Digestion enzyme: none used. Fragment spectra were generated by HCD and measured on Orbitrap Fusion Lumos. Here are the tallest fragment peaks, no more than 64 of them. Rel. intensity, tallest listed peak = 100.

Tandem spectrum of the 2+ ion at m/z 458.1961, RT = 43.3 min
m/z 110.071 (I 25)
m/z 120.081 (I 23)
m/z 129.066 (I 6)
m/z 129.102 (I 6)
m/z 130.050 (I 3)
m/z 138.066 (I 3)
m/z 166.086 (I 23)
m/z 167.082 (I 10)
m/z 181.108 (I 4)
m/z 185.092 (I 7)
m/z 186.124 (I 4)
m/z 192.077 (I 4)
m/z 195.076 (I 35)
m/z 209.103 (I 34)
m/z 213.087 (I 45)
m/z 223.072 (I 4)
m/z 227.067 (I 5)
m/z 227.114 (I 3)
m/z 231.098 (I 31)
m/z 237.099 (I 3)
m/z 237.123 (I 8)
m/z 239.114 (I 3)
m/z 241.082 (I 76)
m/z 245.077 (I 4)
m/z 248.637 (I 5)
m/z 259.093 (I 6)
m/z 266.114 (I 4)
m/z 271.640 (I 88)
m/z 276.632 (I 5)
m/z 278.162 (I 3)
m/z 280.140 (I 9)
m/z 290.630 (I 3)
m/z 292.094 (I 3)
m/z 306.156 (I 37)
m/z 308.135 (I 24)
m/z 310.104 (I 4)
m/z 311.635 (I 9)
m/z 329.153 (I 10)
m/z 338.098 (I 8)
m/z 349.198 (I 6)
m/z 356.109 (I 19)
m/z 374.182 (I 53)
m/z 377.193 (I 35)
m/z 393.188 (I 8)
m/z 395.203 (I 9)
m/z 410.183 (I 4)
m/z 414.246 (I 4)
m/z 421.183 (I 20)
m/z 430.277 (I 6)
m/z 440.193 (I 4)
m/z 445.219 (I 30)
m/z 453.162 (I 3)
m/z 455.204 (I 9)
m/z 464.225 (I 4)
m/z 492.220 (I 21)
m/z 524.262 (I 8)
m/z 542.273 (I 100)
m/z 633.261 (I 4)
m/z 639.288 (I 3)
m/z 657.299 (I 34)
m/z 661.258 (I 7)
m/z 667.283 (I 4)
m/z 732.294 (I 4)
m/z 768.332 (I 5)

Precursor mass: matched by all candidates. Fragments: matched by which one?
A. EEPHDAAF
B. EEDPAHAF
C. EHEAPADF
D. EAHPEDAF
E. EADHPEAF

B fits best. The number of matched b and y ions is 5 for A, 9 for B, 1 for C, 2 for D and 2 for E.

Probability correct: 0.99
Matched peaks:
  166.086 y1
  237.123 y2
  374.182 y3
  445.219 y4
  542.273 y5
  271.640 y5^2+
  657.299 y6
  329.153 y6^2+
  259.093 b2
  639.288 y6-H2O
  768.332 y7-H2O
  241.082 b2-H2O
  356.109 b3-H2O
  453.162 b4-H2O
  661.258 b6-H2O
  732.294 b7-H2O
  231.098 a2
  181.108 internal AH-CO
  185.092 internal DP-CO
  209.103 internal AH
  213.087 internal DP
  227.067 internal ED-H2O
  245.077 internal ED
  280.140 internal AHA
  306.156 internal PAH
  377.193 internal PAHA
  421.183 internal DPAH
  110.071 immonium H
  120.081 immonium F